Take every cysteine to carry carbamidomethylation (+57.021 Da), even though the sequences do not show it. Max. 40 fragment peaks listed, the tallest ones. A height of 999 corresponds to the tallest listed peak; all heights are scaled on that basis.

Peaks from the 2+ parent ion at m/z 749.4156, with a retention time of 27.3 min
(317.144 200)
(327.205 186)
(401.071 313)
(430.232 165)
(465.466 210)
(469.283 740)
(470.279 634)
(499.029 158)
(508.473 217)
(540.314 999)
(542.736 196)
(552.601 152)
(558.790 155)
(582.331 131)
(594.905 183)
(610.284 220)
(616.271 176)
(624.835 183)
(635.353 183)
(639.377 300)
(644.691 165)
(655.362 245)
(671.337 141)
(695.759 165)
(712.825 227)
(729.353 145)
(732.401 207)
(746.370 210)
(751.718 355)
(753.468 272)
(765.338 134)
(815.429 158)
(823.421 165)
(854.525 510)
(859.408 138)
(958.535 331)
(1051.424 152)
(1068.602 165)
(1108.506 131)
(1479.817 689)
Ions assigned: 317.14 -> int TNT | 430.23 -> b5+ | 469.28 -> y4+ | 540.31 -> y5+ | 639.38 -> y6+ | 655.36 -> y13-H2O++ | 729.35 -> b8-NH3+ | 746.37 -> b8+ | 958.54 -> b10+ | 1068.60 -> y10+
Likeliest peptide: GLTGTNTTLVAPQPK, 90%
Intensity explained: 34% | Cleavages seen: 5 of 14 | From protein: NADH-quinone oxidoreductase subunit B (nuoB, Q57DV0) | Location: 2-16 | Organism: Brucella abortus | Observed mass: 1496.817 Da

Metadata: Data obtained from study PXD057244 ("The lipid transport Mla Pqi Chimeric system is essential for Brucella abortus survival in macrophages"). Sample: Brucella abortus. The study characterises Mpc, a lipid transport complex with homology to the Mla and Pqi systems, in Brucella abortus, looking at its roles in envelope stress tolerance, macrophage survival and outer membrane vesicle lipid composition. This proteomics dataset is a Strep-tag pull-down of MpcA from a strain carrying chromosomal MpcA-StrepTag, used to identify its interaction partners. Proteins were subjected to digestion with trypsin. Note that the instrument was timsTOF Pro.